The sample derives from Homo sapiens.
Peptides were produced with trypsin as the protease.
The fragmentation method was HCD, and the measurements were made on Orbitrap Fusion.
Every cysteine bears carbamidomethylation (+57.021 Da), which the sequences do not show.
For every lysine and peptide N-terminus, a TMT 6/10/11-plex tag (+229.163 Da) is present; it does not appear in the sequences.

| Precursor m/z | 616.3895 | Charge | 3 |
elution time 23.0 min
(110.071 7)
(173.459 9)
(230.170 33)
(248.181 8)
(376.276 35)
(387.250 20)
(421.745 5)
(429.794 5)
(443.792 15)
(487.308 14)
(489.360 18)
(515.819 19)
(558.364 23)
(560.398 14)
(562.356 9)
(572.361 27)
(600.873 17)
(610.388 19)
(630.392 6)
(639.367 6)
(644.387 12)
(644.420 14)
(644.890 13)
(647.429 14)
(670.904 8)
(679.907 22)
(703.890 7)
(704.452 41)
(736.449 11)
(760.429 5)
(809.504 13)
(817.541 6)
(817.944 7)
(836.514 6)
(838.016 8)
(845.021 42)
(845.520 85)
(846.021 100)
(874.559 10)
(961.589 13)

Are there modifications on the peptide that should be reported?
No.

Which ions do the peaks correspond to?
376.276 y1, 489.360 y2, 560.398 y3, 647.429 y4, 704.452 y5, 817.541 y6, 874.559 y7, 961.589 y8, 387.250 b3²⁺, 443.792 b4²⁺, 487.308 b5²⁺, 515.819 b6²⁺, 572.361 b7²⁺, 600.873 b8²⁺, 644.387 b9²⁺, 679.907 b10²⁺, 736.449 b11²⁺, 670.904 b10-H2O²⁺, 610.388 parent-H2O³⁺, 230.170 tag ion, 644.890 b9²⁺ M+1

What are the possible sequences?
GKELSGLGSALK (very high)

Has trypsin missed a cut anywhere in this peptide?
1 in total, after K2.

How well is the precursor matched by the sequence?
-1.6 ppm, based on a calculated m/z of 616.3905.

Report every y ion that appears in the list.
y1, y2, y3, y4, y5, y6, y7 and y8.